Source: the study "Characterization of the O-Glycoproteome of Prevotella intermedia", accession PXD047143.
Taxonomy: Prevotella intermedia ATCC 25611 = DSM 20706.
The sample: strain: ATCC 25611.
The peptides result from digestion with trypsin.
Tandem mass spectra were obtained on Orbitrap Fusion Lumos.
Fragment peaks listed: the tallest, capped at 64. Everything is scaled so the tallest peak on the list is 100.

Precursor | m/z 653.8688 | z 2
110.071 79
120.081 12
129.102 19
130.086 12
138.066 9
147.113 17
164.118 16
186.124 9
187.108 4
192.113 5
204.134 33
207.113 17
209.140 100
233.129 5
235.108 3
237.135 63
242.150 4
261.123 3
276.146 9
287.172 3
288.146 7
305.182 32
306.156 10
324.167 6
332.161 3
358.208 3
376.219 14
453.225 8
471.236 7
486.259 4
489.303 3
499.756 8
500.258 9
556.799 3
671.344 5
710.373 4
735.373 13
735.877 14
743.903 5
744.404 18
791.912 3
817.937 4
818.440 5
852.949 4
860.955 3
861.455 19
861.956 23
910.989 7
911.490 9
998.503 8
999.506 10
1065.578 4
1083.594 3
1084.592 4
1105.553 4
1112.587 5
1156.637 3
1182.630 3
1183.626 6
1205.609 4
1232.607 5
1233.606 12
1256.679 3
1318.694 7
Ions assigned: nothing assigned
Sequences that fit: unidentified